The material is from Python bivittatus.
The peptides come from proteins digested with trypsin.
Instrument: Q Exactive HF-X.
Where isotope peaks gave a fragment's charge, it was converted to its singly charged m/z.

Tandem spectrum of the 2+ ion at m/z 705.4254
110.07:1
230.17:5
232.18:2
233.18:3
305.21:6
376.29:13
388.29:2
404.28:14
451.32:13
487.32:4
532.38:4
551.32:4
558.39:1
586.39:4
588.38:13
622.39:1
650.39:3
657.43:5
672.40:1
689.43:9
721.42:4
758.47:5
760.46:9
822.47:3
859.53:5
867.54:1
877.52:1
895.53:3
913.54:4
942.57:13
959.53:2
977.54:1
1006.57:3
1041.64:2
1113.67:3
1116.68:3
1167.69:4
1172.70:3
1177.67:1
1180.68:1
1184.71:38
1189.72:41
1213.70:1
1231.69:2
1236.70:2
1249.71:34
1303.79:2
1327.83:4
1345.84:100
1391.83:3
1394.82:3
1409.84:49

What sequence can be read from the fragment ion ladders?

The uncharged mass of the precursor at m/z 705.4254 (2+) is 1408.836 Da.

From a start of water plus a proton (19.018), the y ions read from the C-terminal end:
y1 451.32: +432.30 = K(+304.21)
y2 588.38: +137.06 = H
y3 689.43: +101.05 = T
y4 760.46: +71.03 = A
y5 859.53: +99.07 = V
y6 1006.57: +147.04 = M(+15.99)
From the last y ion to the intact peptide (MH+): 403.27 = V with the terminal +304.21

b ions read from the N-terminal end; the starting point is a proton (1.007):
b1 404.28: +403.27 = V with the terminal +304.21
b2 551.32: +147.04 = M(+15.99)
b3 650.39: +99.07 = V
b4 721.42: +71.03 = A
b5 822.47: +101.05 = T
b6 959.53: +137.06 = H
Interval from the last b ion to the full peptide (MH+ less H2O): 432.30 = K(+304.21)

Match = [TMTpro]-VM[Oxidation]VATHK[TMTpro], mass (calc.) = 1408.836 Da.

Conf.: 99%
Assignments: 1409.84 precursor, 404.28 b1, 451.32 y1, 376.29 a1, 588.38 y2, 942.57 y6-CH4SO, 760.46 y4, 689.43 y3, 305.21 whole tag, 657.43 b4-CH4SO, 758.47 b5-CH4SO, 859.53 y5, 551.32 b2, 721.42 b4, 586.39 b3-CH4SO, 487.32 b2-CH4SO, 1006.57 y6, 822.47 b5, 895.53 b6-CH4SO, 650.39 b3, 959.53 b6, 672.40 y3-NH3, 622.39 a3, 110.07 H immonium